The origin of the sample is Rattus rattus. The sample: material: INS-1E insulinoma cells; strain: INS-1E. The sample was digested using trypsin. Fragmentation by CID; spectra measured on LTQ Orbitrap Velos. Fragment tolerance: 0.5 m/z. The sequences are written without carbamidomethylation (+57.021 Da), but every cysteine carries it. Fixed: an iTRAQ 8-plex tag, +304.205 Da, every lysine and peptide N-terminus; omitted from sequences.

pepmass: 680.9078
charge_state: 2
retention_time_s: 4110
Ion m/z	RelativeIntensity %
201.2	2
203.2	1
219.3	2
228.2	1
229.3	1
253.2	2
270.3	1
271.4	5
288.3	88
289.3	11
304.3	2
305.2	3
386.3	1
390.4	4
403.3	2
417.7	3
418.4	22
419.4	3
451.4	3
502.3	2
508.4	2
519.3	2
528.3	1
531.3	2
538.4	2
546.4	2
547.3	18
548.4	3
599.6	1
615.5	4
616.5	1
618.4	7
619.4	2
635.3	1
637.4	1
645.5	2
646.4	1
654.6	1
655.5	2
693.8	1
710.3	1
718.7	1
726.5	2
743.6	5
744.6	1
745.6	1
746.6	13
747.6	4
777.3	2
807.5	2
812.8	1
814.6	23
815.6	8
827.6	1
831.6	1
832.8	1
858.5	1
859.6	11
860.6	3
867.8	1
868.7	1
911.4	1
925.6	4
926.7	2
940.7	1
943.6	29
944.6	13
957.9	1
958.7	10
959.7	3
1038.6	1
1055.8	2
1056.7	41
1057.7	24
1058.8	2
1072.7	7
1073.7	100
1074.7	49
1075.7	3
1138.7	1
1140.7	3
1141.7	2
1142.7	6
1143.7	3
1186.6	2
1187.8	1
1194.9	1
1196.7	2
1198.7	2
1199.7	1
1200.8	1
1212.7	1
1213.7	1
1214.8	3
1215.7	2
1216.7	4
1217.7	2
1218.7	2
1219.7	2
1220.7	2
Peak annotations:
ion	m/z
y2 +LR	288.3
y3 +D	403.3
y5 +LV	615.5
y6 +Q	743.6
y7 +A	814.6
y8 +E	943.6
b1 +L	418.4
b2 +E	547.3
b3 +A	618.4
b4 +Q	746.6
b5 +L	859.6
b6 +V	958.7
b7 +D	1073.7
y6-NH3	726.5
y8-H2O	925.6
b7-NH3	1056.7
a1	390.4
b1 13C	419.4
b2 13C	548.4
y5 13C	616.5
b3 13C	619.4
y6 13C	744.6
b4 13C	747.6
y7 13C	815.6
b5 13C	860.6
y8 13C	944.6
b6 13C	959.7
b7-NH3 13C	1057.7
b7 13C	1074.7
Interpretation: LEAQLVDLR
Estimated probability: 0.99
Molecular formula: C53[13C]7H105N16[15N]O18 | Precursor error: -1.3 ppm | Matched intensity: 78% | Bonds covered: 7 of 8 | Precursor neutral mass: 1359.801 Da